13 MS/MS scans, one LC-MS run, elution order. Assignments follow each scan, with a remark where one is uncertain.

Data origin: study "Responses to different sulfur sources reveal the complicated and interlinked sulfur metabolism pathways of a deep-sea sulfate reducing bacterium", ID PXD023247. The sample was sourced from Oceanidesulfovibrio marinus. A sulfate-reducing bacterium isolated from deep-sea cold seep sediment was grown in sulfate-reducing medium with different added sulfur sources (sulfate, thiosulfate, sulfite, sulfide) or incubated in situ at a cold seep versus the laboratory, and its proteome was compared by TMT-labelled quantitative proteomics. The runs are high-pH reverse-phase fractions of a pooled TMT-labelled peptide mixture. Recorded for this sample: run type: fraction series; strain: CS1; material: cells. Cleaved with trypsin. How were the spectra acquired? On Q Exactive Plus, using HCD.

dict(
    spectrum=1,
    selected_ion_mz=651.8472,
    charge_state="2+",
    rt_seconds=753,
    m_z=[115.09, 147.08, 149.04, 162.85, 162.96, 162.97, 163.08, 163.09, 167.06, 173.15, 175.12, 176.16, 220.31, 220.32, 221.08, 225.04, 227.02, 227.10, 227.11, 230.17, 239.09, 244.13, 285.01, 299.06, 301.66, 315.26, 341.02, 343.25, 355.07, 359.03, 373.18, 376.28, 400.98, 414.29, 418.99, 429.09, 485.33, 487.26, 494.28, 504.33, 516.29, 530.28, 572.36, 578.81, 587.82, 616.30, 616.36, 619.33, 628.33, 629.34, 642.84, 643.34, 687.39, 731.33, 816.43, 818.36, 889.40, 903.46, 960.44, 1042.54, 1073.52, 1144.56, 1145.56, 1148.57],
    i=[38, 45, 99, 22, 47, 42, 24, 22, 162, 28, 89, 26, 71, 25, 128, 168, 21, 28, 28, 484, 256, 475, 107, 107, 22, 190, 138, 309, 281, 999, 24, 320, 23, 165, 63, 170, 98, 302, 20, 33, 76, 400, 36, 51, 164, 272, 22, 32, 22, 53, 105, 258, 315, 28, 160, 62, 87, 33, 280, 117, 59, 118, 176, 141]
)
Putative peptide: [+229.1629]-IAASDESRPQ
Estimated confidence: secure
Not ruled out: none in contention
Modified residues: a TMT 6/10/11-plex tag on the N-terminus | Calculated monoisotopic mass: 1301.6778 Da | Cleavages seen: 9 of 9 | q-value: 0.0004 | Source protein: Ancillary SecYEG translocon subunit (DQK91_13370, A0A6P1ZG37) | Residues: 211-220 | Protein's organism: Oceanidesulfovibrio marinus | Precursor neutral mass: 1301.680 Da
Peak annotations: y1 +Q 147.08, y2 +P 244.13, y4 +SR 487.26, y5 +E 616.30, y6 +D 731.33, y7 +S 818.36, y8 +A 889.40, y9 +A 960.44, b1 +[+229.1629]-I 343.25, b2 +A 414.29, b3 +A 485.33, b4 +S 572.36, b5 +D 687.39, b6 +E 816.43, b7 +S 903.46, b8^2 +R 530.28, b9^2 +P 578.81, y2-NH3 227.10, b8-NH3 1042.54, a1 315.26, precursor-H2O^2 642.84, precursor-NH3^2 643.34, internal-ESR 373.18, tag ion 230.17

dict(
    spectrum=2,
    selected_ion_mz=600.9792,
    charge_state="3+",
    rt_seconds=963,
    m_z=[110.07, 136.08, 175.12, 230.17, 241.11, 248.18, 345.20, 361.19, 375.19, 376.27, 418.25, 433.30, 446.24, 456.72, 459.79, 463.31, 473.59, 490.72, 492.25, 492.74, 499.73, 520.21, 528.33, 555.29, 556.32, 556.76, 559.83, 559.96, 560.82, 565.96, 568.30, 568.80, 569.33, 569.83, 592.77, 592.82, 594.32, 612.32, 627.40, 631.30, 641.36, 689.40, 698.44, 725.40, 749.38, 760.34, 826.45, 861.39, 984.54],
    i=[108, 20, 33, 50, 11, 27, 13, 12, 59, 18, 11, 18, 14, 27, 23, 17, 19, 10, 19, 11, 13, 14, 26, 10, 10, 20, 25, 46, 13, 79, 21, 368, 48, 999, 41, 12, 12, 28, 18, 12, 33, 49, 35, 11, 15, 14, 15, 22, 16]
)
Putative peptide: [+229.1629]-EE[-18.0106]AAHYAEPESK[+229.1629]
Estimated confidence: outside chance
Not ruled out: [+229.1629]-E[-18.0106]EAAHYAEPESK[+229.1629] (outside chance)
Precursor neutral mass: 1799.916 Da
Peak annotations (top candidate): y1 +K[+229.1629] 376.27, y2 +S 463.31, y4 +PE 689.40, y4^2 345.20, b4 612.32, b5 +H 749.38, b5^2 375.19, b6^2 +Y 456.72, b7^2 +A 492.25, b8^2 +E 556.76, Imm-H 110.07, Imm-Y 136.08, tag ion 230.17

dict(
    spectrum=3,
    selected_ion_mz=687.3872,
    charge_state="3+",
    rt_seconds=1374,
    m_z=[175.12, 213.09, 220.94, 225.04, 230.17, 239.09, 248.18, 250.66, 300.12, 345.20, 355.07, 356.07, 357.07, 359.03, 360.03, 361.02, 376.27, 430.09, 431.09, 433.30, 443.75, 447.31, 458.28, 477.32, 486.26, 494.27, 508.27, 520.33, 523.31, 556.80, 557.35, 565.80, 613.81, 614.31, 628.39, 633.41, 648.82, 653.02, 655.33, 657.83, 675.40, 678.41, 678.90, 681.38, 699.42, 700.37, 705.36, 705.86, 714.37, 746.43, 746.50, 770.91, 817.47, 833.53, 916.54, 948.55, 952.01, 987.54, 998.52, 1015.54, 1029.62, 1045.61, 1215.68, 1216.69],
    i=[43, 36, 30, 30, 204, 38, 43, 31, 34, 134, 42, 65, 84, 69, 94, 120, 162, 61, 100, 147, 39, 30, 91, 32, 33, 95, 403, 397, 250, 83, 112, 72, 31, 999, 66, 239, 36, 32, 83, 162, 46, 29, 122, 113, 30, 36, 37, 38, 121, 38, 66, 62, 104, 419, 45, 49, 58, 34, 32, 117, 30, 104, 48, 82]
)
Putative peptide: [+229.1629]-RNPTSTEPN[+0.9840]SIISGK[+229.1629]
Estimated confidence: secure
Not ruled out: none in contention
Modified residues: a TMT 6/10/11-plex tag on the N-terminus, deamidation on N9 and a TMT 6/10/11-plex tag on K15 | Calculated monoisotopic mass: 2059.1315 Da | Cleavages seen: 10 of 14 | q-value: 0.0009 | Source protein: DNA ligase (DQK91_21210, A0A6P1ZC69) | Residues: 173-187 | Protein's organism: Oceanidesulfovibrio marinus | Precursor neutral mass: 2059.140 Da
Peak annotations: y1 +K[+229.1629] 376.27, y2 +G 433.30, y3 +S 520.33, y4 +I 633.41, y5 +I 746.50, y6 +S 833.53, y7 +N[+0.9840] 948.55, y8 +P 1045.61, y8^2 523.31, b2^2 +[+229.1629]-RN 250.66, b6^2 443.75, b7 +E 1015.54, b7^2 508.27, b8^2 +P 556.80, b9^2 +N[+0.9840] 614.31, b10^2 +S 657.83, b11^2 +I 714.37, b12^2 +I 770.91, b7-NH3 998.52, b10-H2O^2 648.82, b11-H2O^2 705.36, a7 987.54, precursor-H2O^3 681.38, internal-PN[+0.9840] 213.09, internal-PN[+0.9840]S 300.12, tag ion 230.17, b11-H2O^2 13C 705.86

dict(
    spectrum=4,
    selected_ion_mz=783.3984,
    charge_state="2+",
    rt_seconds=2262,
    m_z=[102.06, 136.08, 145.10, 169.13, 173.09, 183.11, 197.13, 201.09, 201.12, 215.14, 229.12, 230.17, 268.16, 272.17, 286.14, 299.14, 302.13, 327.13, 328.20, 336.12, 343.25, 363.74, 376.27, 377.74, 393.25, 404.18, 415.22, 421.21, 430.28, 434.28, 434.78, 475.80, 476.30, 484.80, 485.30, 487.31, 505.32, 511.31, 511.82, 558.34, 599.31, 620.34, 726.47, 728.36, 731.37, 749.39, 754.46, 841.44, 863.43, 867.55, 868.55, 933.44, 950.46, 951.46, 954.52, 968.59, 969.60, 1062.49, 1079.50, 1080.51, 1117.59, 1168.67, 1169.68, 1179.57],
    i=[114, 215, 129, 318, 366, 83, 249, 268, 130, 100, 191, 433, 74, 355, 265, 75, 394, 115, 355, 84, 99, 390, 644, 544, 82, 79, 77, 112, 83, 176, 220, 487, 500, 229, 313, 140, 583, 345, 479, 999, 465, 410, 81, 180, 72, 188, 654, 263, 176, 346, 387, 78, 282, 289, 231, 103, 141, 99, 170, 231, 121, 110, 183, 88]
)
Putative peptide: LGDYYLLEPTEPR
Estimated confidence: probable
Not ruled out: none in contention
Modified residues: none | Calculated monoisotopic mass: 1564.7773 Da | Cleavages seen: 7 of 12 | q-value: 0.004 | Source protein: Ribonuclease R (rnr, A0ABX6N9Z5) | Residues: 157-169 | Protein's organism: Oceanidesulfovibrio marinus | Precursor neutral mass: 1564.782 Da
Peak annotations: y2 +PR 272.17, y5 +PTE 599.31, y6 +E 728.36, y7 +L 841.44, y8 +L 954.52, y9 +Y 1117.59, b3 +LGD 286.14, Imm-E 102.06, Imm-Y 136.08

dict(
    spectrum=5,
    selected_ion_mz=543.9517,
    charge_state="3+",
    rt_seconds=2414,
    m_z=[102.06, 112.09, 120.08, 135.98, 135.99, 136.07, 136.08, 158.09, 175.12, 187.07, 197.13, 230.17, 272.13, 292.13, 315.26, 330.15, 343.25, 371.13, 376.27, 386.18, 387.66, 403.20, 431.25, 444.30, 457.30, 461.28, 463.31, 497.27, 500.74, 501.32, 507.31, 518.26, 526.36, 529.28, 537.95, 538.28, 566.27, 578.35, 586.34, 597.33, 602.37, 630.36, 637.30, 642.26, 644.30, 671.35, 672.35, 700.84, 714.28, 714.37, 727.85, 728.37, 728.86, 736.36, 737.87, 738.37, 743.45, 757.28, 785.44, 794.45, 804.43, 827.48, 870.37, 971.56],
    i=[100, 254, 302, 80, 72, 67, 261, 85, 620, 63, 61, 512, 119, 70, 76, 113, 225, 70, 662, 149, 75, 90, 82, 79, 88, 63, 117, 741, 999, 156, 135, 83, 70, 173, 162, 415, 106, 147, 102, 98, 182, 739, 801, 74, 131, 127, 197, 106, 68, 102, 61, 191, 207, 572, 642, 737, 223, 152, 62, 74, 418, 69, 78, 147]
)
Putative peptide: [+229.1629]-LTGELLDAYNNR and a sodium ion in place of a proton (+21.982 Da), position not fixed by the fragments
Estimated confidence: probable
Not ruled out: none in contention
Source protein: Small ribosomal subunit protein uS7 (rpsG, A0A6P1ZH07) | Residues: 120-131 | Protein's organism: Oceanidesulfovibrio marinus | Precursor neutral mass: 1628.833 Da
Peak annotations: y1 +R 175.12, y3 +NN 403.20, y4 +Y 566.27, y5 +A 637.30, y6^2 +D[+21.9819] 387.66, y8^2 +LL 500.74, y11^2 +TGE 644.30, b1 +[+229.1629]-L 343.25, b2 +T 444.30, b3 +G 501.32, b4 +E 630.36, b5 +L 743.45, y1-NH3 158.09, y2-NH3 272.13, y3-NH3 386.18, y6-NH3 757.28, y7-NH3 870.37, a1 315.26, a4 602.37, precursor-H2O^3 537.95, precursor-NH3^3 538.28, internal-GE 187.07, Imm-E 102.06, Imm-R-NH3 112.09, Imm-Y 136.08, tag ion 230.17

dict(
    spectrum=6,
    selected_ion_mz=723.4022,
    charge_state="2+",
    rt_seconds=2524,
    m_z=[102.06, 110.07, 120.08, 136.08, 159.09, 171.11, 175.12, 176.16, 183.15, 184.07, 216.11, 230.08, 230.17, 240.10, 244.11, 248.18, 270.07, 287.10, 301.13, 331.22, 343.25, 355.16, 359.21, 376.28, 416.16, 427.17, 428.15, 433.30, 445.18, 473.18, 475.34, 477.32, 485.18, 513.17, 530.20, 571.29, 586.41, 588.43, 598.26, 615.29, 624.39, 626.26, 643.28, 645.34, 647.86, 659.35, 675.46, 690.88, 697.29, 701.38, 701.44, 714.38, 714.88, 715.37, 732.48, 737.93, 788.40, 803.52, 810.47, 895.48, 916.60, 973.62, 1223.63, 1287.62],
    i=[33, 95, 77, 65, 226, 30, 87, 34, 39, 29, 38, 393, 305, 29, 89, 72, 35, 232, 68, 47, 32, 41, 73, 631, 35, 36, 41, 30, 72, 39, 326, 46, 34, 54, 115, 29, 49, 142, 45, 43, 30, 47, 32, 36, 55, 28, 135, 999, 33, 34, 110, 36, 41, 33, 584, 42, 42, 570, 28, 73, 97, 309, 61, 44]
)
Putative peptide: NDGWGLAGSLVK[+229.1629]
Estimated confidence: secure
Not ruled out: none in contention
Modified residues: a TMT 6/10/11-plex tag on K12 | Calculated monoisotopic mass: 1444.7877 Da | Cleavages seen: 10 of 11 | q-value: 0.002 | Source protein: UDP-N-acetylmuramoyl-L-alanyl-D-glutamate--2,6-diaminopimelate ligase (murE, A0ABX6NE43) | Residues: 266-277 | Protein's organism: Oceanidesulfovibrio marinus | Precursor neutral mass: 1444.790 Da
Peak annotations: y1 +K[+229.1629] 376.28, y2 +V 475.34, y3 +L 588.43, y4 +S 675.46, y5 +G 732.48, y6 +A 803.52, y7 +L 916.60, y8 +G 973.62, b2 +ND 230.08, b3 +G 287.10, b4 +W 473.18, b5 +G 530.20, b6 +L 643.28, b3-NH3 270.07, b5-NH3 513.17, b6-NH3 626.26, b7-NH3 697.29, a4 445.18, a6 615.29, precursor-NH3^2 714.88, internal-GL 171.11, internal-GW-CO 216.11, internal-GW 244.11, internal-GWG 301.13, internal-DGWG 416.16, Imm-W 159.09, tag ion 230.17

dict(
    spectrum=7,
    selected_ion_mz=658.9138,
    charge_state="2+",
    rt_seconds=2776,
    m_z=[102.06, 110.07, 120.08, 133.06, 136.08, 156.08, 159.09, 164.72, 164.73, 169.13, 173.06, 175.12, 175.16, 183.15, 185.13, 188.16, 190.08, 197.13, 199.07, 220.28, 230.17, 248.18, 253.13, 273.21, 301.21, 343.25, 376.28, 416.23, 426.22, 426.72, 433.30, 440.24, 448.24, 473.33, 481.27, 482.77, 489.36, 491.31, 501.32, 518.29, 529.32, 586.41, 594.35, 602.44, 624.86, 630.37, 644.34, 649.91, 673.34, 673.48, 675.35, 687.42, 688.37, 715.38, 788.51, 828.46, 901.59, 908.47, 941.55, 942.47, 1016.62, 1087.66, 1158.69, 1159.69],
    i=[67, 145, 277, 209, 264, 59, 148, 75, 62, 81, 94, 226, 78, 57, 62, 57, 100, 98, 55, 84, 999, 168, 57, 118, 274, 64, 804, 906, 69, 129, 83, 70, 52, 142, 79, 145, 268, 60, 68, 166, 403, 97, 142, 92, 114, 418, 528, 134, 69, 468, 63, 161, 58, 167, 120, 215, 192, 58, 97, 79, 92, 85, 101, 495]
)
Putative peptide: [+229.1629]-AN[+0.9840]LDALLK[+229.1629]
Estimated confidence: secure
Not ruled out: none in contention
Modified residues: a TMT 6/10/11-plex tag on the N-terminus, deamidation on N2 and a TMT 6/10/11-plex tag on K8 | Calculated monoisotopic mass: 1315.8117 Da | Cleavages seen: 7 of 7 | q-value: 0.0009 | Precursor neutral mass: 1315.813 Da
Peak annotations: y1 +K[+229.1629] 376.28, y2 +L 489.36, y3 +L 602.44, y4 +A 673.48, y5 +D 788.51, y6 +L 901.59, y7 +N[+0.9840] 1016.62, b1 +[+229.1629]-A 301.21, b2 +N[+0.9840] 416.23, b3 +L 529.32, b4 +D 644.34, b5 +A 715.38, b6 +L 828.46, b7 +L 941.55, a1 273.21, a3 501.32, precursor-H2O^2 649.91, internal-AL 185.13, tag ion 230.17

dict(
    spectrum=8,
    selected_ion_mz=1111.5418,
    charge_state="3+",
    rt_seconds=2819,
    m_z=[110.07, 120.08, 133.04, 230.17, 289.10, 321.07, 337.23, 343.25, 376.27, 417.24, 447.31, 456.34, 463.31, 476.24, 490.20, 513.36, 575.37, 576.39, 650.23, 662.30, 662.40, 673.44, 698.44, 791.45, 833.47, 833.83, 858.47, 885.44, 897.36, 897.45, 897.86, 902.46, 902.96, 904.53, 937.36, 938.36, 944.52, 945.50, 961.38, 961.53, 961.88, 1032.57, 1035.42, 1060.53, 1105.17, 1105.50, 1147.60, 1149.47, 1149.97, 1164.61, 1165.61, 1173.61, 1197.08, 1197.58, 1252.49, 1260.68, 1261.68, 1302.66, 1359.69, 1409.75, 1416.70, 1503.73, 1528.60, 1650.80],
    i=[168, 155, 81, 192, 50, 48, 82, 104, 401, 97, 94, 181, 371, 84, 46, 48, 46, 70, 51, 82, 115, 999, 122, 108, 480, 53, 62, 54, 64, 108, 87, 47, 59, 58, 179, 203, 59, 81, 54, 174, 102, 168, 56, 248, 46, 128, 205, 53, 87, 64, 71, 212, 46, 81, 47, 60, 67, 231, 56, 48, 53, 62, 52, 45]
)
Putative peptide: [+229.1629]-LIGGQC[+57.0215]SDIEGGSFC[+57.0215]C[+57.0215]TLDAQC[+57.0215]PLSK[+229.1629] isolated at M+1
Estimated confidence: probable
Not ruled out: none in contention
Modified residues: a TMT 6/10/11-plex tag on the N-terminus, carbamidomethylation on C6, carbamidomethylation on C15, carbamidomethylation on C16, carbamidomethylation on C22 and a TMT 6/10/11-plex tag on K26 | Calculated monoisotopic mass: 3330.5759 Da | Cleavages seen: 22 of 25 | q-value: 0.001 | Source protein: histidine kinase (DQK91_03305, A0A6P1ZMQ7) | Residues: 190-215 | Protein's organism: Oceanidesulfovibrio marinus | Precursor neutral mass: 3331.604 Da (M+1 peak)
Peak annotations: y1 +K[+229.1629] 376.27, y2 +S 463.31, y3 +L 576.39, y4 +P 673.44, y4^2 337.23, y5 +C[+57.0215] 833.47, y5^2 417.24, y6 +Q 961.53, y7 +A 1032.57, y8 +D 1147.60, y9 +L 1260.68, b1 +[+229.1629]-L 343.25, b2 +I 456.34, b3 +G 513.36, b5 +GQ 698.44, b6 +C[+57.0215] 858.47, b7 +S 945.50, b8 +D 1060.53, b9 +I 1173.61, b10 +E 1302.66, b11 +G 1359.69, b12 +G 1416.70, b13 +S 1503.73, b14 +F 1650.80, y6-NH3 944.52, internal-QC[+57.0215] 289.10, internal-C[+57.0215]C[+57.0215] 321.07, internal-C[+57.0215]TLD 490.20, Imm-F 120.08, Imm-C(cam) 133.04, tag ion 230.17, y9 13C 1261.68

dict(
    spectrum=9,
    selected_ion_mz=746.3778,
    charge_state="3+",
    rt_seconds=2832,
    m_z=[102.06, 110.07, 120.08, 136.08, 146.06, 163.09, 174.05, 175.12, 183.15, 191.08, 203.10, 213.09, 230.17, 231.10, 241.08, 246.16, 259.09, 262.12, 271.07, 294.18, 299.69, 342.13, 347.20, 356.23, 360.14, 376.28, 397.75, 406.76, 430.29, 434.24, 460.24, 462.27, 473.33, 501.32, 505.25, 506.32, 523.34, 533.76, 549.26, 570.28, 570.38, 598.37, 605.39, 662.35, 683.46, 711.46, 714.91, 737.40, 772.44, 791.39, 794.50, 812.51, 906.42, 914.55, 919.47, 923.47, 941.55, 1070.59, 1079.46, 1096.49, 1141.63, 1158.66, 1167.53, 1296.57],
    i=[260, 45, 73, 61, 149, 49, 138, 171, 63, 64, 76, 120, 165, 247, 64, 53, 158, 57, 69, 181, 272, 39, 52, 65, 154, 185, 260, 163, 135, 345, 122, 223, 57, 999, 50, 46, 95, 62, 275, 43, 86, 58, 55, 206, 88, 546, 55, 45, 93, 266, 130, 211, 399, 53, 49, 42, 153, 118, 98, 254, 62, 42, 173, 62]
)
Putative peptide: [+229.1629]-SLAPITEEAW[+3.9949]DEIDSTAR
Estimated confidence: probable
Not ruled out: none in contention
Modified residues: a TMT 6/10/11-plex tag on the N-terminus and oxidation to kynurenine on W10 | Calculated monoisotopic mass: 2236.1062 Da | Cleavages seen: 16 of 17 | Source protein: Bacteriocin (DQK91_03030, A0A6P1ZMJ8) | Residues: 7-24 | Protein's organism: Oceanidesulfovibrio marinus | Precursor neutral mass: 2236.112 Da
Peak annotations: y1 +R 175.12, y2 +A 246.16, y3 +T 347.20, y4 +S 434.24, y5 +D 549.26, y6 +I 662.35, y7 +E 791.39, y8 +D 906.42, y9 +W[+3.9949] 1096.49, y10 +A 1167.53, y11 +E 1296.57, b2 +[+229.1629]-SL 430.29, b3 +A 501.32, b4 +P 598.37, b5 +I 711.46, b6 +T 812.51, b7 +E 941.55, b8 +E 1070.59, b9 +A 1141.63, y9-NH3 1079.46, b6-H2O 794.50, a3 473.33, a4 570.38, a5 683.46, internal-TE-CO 203.10, internal-TE-H2O 213.09, internal-TE 231.10, internal-EE-H2O 241.08, internal-EE 259.09, internal-AW[+3.9949] 262.12, internal-TEE-H2O 342.13, internal-TEE 360.14, internal-PITEE 570.28, Imm-E 102.06, tag ion 230.17

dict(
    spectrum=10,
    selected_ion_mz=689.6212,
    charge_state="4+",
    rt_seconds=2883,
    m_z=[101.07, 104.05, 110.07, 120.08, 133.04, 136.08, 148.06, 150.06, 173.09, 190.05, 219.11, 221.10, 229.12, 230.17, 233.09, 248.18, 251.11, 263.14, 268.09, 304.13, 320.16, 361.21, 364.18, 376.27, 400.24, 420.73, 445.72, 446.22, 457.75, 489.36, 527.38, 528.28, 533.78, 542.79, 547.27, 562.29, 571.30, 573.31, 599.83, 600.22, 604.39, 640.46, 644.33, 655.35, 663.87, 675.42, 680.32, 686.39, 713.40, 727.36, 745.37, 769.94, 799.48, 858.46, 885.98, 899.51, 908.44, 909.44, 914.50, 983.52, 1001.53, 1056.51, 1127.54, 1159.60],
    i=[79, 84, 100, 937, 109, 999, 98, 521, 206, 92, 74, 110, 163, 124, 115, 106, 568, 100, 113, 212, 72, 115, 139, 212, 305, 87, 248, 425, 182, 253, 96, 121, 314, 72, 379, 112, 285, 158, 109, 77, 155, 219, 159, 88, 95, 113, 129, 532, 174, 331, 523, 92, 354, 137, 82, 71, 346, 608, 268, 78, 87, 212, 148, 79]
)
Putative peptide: [+229.1629]-MPADTLQC[+57.0215]ALVQAEVSHAN[+0.9840]IK[+229.1629]
Estimated confidence: secure
Not ruled out: none in contention
Modified residues: a TMT 6/10/11-plex tag on the N-terminus, carbamidomethylation on C8, deamidation on N19 and a TMT 6/10/11-plex tag on K21 | Calculated monoisotopic mass: 2754.4450 Da | Cleavages seen: 13 of 20 | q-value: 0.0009 | Precursor neutral mass: 2754.456 Da
Peak annotations: y1 +K[+229.1629] 376.27, y2 +I 489.36, y3 +N[+0.9840] 604.39, y4 +A 675.42, y6 +SH 899.51, y9^2 +AEV 599.83, y10^2 +Q 663.87, y11^2 +V 713.40, y12^2 +L 769.94, b1 +[+229.1629]-M 361.21, b4 +PAD 644.33, b5 +T 745.37, b6 +L 858.46, y10-NH3^2 655.35, b5-H2O 727.36, Imm-Q 101.07, Imm-M 104.05, Imm-H 110.07, Imm-C(cam) 133.04, tag ion 230.17

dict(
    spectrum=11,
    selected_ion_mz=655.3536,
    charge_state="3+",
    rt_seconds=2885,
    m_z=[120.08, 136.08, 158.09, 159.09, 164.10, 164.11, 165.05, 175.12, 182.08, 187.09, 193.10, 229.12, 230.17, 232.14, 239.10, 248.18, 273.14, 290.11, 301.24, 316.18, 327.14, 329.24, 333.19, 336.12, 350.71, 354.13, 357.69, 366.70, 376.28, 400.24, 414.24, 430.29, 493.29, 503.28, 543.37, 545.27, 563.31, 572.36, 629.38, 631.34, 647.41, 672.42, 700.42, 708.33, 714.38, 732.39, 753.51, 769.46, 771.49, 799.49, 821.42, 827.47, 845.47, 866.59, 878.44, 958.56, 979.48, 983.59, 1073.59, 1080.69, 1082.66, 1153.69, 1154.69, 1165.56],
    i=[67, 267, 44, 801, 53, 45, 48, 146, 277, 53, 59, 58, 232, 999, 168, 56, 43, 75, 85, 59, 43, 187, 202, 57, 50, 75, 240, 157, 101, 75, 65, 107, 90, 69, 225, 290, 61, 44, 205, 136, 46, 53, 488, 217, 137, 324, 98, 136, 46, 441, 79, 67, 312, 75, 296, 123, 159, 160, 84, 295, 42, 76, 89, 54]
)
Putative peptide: [+229.1629]-ATGLGAVWTGIYPDASR
Estimated confidence: secure
Not ruled out: none in contention
Modified residues: a TMT 6/10/11-plex tag on the N-terminus | Calculated monoisotopic mass: 1963.0366 Da | Cleavages seen: 11 of 16 | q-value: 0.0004 | Precursor neutral mass: 1963.039 Da
Peak annotations: y1 +R 175.12, y3 +AS 333.19, y5 +PD 545.27, y5^2 273.14, y6 +Y 708.33, y7 +I 821.42, y8 +G 878.44, y9 +T 979.48, y10 +W 1165.56, b4 572.36, b5 +G 629.38, b6 +A 700.42, b7 +V 799.49, y1-NH3 158.09, a6 672.42, a7 771.49, Imm-Y 136.08, Imm-W 159.09, tag ion 230.17

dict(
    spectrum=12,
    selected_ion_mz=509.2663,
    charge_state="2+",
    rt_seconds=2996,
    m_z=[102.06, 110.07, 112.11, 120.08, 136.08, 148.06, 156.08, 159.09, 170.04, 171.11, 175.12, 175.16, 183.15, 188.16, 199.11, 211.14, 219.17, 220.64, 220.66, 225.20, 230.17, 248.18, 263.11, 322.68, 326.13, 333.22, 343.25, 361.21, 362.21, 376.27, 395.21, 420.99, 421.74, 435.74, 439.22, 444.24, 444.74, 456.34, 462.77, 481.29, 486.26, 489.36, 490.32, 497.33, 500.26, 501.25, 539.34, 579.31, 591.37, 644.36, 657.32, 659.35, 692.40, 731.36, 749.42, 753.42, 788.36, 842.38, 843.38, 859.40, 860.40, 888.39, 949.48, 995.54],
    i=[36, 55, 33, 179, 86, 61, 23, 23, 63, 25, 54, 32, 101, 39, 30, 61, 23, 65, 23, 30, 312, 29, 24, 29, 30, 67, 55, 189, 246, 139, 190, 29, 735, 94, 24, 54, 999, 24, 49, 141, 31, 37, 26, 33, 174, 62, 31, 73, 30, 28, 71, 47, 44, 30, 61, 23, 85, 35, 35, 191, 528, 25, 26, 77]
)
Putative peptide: [+229.1629]-MFAIGVE with a sodium ion in place of a proton (+21.982 Da); the site is not settled
Estimated confidence: uncertain
Not ruled out: none in contention
Precursor neutral mass: 1016.518 Da
Peak annotations: y1 +E[+21.9819] 170.04, y3 +GV 326.13, y4 +I 439.22, y6 +FA 657.32, b1 +[+229.1629]-M 361.21, b3 +FA 579.31, b4 +I 692.40, b5 +G 749.42, a1 333.22, precursor-H2O^2 500.26, Imm-F 120.08, tag ion 230.17

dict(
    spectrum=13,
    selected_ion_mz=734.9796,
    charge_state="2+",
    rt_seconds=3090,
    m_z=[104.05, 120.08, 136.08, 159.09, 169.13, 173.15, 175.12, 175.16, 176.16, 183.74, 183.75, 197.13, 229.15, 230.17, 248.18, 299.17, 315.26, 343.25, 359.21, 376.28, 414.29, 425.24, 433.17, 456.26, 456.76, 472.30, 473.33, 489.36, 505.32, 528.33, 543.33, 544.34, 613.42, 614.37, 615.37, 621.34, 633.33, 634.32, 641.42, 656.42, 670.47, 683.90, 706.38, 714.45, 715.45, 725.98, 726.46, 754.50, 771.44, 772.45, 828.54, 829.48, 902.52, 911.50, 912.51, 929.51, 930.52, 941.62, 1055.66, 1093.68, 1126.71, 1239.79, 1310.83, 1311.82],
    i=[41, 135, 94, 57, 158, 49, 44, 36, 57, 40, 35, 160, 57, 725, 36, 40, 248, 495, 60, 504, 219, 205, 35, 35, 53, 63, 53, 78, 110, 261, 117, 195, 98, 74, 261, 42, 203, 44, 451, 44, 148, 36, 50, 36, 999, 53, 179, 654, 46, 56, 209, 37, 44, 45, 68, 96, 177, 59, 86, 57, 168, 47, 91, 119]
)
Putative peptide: [+229.1629]-IANLLPLEK[+229.1629]
Estimated confidence: secure
Not ruled out: none in contention
Modified residues: a TMT 6/10/11-plex tag on the N-terminus and a TMT 6/10/11-plex tag on K9 | Calculated monoisotopic mass: 1467.9430 Da | Cleavages seen: 7 of 8 | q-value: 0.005 | Source protein: DNA gyrase subunit A (gyrA, A0A6P1ZJT4) | Residues: 599-607 | Protein's organism: Oceanidesulfovibrio marinus | Precursor neutral mass: 1467.945 Da
Peak annotations: y1 +K[+229.1629] 376.28, y2 +E 505.32, y4 +PL 715.45, y5 +L 828.54, y6 +L 941.62, y7 +N 1055.66, y8 +A 1126.71, b1 +[+229.1629]-I 343.25, b2 +A 414.29, b3 +N 528.33, b4 +L 641.42, b5 +L 754.50, b8 +PLE 1093.68, a1 315.26, a4 613.42, precursor-H2O^2 725.98, precursor-NH3^2 726.46, internal-ANL 299.17, tag ion 230.17